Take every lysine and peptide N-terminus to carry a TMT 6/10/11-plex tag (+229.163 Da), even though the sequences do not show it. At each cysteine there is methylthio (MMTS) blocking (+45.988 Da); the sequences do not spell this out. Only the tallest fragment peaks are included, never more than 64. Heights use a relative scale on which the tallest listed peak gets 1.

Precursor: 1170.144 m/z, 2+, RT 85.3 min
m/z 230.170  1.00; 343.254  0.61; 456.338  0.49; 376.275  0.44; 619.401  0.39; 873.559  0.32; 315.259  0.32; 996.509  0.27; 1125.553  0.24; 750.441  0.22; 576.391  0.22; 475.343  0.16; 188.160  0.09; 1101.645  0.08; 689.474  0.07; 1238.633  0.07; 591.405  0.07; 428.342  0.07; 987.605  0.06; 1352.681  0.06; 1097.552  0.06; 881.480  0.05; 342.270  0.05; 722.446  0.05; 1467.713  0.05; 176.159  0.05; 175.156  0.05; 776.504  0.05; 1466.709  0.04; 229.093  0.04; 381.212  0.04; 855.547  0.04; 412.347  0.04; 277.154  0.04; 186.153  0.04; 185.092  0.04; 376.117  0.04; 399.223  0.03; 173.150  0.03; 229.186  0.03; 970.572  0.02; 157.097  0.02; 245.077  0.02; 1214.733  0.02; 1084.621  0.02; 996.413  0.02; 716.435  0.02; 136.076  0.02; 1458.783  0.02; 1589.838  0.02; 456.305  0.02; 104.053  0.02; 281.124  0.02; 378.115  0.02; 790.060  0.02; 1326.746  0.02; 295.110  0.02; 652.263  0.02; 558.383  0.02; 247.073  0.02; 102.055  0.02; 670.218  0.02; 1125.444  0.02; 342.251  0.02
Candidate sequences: {"ILYMMDEINNPSLTVK": "confident"}
Formula: C99[13C]8H177N21[15N]2O30S2
Theoretical neutral mass: 2338.2682 Da
Matched intensity: 91%
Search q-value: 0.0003
Precursor neutral mass: 2338.273 Da
Residues the ladder does not order: none
Peak identities: E immonium 102.06, M immonium 104.05, Y immonium 136.08, internal PS-CO 157.10, internal PS 185.09, internal NN 229.09, tag ion 230.17, internal DE 245.08, internal MD 247.07, internal LY 277.15, internal YM 295.11, a1 315.26, b1 343.25, internal MDE 376.12, y1 376.28, internal MMD 378.12, internal PSLT 399.22, a2 428.34, b2 456.34, y2 475.34, y3-H2O 558.38, y3 576.39, a3 591.41, b3 619.40, y4 689.47, a4 722.45, b4 750.44, y5 776.50, y6-H2O 855.55, y6 873.56, b5 881.48, y7-NH3 970.57, y7 987.61, b6 996.51, y8-NH3 1084.62, a7 1097.55, y8 1101.65, b7 1125.55, y9 1214.73, b8 1238.63, y10-NH3 1326.75, b9 1352.68, b10 1466.71, b10 isotope 1467.71, y12 1589.84

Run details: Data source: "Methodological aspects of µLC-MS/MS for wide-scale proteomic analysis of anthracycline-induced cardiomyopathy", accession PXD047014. The sample under study is from Oryctolagus cuniculus. Sample conditions: strain: New Zealand White; material: left ventricular myocardium; tmt channels: daunorubicin-treated and saline control, 3 animals each. Proteolytic enzyme: trypsin. Instrument = Q Exactive; fragmentation = HCD.